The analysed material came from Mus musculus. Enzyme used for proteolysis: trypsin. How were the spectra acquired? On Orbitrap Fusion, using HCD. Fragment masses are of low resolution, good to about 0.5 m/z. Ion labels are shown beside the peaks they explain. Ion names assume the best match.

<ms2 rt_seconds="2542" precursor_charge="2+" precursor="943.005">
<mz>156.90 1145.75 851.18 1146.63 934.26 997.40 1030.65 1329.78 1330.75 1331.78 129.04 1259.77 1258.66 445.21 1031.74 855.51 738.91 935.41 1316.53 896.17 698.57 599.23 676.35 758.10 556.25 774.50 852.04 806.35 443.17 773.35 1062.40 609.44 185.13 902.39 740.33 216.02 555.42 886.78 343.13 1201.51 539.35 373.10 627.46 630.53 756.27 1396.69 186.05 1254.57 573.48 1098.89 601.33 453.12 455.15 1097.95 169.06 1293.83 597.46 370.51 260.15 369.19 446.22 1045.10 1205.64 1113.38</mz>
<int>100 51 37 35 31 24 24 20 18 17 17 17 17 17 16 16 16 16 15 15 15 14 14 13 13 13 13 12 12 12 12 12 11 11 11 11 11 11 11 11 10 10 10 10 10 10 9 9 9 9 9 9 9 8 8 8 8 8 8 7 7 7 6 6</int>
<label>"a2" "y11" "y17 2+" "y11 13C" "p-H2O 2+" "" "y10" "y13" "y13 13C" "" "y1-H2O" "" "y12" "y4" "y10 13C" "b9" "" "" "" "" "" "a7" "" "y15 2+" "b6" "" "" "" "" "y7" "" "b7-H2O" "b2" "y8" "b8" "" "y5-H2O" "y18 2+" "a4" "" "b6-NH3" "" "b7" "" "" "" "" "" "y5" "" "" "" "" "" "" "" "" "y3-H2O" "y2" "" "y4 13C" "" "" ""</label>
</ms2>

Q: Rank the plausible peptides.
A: LAGEGQAIDGAELSKGQLK (0.99)

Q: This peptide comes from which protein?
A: WD repeat-containing protein 37 (Wdr37, Q8CBE3), residues 90 to 108.

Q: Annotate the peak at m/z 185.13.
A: m/z 185.13 represents b2, namely the first 2 residues (LA), charge 1+.